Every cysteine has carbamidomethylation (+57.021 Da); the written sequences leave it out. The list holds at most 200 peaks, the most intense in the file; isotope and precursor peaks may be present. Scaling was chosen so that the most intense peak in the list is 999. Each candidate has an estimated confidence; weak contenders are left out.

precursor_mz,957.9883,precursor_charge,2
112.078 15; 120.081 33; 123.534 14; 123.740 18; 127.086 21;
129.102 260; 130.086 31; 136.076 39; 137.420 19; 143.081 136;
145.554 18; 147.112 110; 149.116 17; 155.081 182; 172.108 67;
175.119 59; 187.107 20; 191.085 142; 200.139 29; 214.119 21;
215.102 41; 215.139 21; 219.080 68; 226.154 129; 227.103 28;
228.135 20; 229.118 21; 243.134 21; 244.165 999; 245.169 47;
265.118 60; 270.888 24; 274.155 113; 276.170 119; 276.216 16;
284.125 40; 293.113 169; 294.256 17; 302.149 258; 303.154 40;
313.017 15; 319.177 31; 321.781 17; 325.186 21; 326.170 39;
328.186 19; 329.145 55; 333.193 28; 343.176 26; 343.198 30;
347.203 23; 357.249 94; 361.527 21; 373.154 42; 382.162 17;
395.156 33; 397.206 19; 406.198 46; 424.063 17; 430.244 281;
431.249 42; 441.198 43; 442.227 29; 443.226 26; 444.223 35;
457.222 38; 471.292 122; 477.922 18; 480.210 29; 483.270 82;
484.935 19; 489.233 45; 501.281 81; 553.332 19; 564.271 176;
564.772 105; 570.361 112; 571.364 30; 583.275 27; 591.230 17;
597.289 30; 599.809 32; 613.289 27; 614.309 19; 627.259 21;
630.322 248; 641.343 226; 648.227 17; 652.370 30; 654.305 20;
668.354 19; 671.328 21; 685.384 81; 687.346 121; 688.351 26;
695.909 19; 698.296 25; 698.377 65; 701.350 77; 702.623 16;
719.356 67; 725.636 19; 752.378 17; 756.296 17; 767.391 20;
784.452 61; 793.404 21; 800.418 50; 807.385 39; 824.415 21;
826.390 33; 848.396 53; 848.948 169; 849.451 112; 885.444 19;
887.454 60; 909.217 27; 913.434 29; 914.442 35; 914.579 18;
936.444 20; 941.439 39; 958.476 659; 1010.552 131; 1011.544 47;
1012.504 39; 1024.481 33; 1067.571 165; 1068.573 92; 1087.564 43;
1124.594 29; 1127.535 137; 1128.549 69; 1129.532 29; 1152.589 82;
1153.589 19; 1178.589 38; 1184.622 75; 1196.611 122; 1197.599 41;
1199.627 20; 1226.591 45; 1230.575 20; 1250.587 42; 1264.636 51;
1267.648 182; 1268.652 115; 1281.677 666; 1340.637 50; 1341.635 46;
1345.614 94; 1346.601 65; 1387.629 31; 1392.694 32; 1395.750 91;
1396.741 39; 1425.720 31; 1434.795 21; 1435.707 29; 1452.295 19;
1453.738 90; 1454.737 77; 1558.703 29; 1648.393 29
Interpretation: SMPGFKAEGPEVDVNLPK
Probability correct: 99%
Modifications: none; Chemical formula: C85H135N21O27S; Monoisotopic mass: 1913.9557 Da; Precursor error: +3.3 ppm; Share of listed intensity explained: 46%
Explained peaks: [(120.08, "immonium F"), (129.10, "y1-H2O"), (130.09, "y1-NH3"), (147.11, "y1"), (191.09, "a2"), (219.08, "b2"), (226.15, "y2-H2O"), (244.17, "y2"), (245.17, "y2 M+1"), (284.13, "int EGP"), (302.15, "int PGF"), (303.15, "int PGF M+1"), (325.19, "int NLP"), (326.17, "int PEV"), (329.15, "int DVN"), (333.19, "int GFK"), (357.25, "y3"), (373.15, "b4"), (430.24, "int PGFK"), (431.25, "int PGFK M+1"), (441.20, "int PEVD"), (442.23, "int DVNL"), (471.29, "y4"), (501.28, "int PGFKA"), (553.33, "y5-NH3"), (570.36, "y5"), (571.36, "y5 M+1"), (630.32, "int PGFKAE"), (654.31, "int PEVDVN"), (668.35, "y6-NH3"), (685.38, "y6"), (698.38, "y13++"), (701.35, "b7-H2O"), (719.36, "b7"), (784.45, "y7"), (800.42, "y15++"), (848.40, "b8"), (848.95, "y16++"), (849.45, "y16++ M+1"), (1010.55, "y9"), (1067.57, "y10"), (1068.57, "y10 M+1"), (1196.61, "y11"), (1230.58, "b12"), (1267.65, "y12"), (1268.65, "y12 M+1"), (1345.61, "b13"), (1395.75, "y13")]

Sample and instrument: Sample: Homo sapiens. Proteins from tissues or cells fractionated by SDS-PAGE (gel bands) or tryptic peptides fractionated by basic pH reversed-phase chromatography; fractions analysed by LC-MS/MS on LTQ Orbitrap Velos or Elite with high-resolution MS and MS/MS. The sample: clinical group: histologically normal; time: adult; material: gallbladder; extract: basic reversed-phase peptide fractionation; method: basic reversed-phase fractionation, LTQ Orbitrap Elite; fraction: 09. Fragmentation technique: HCD.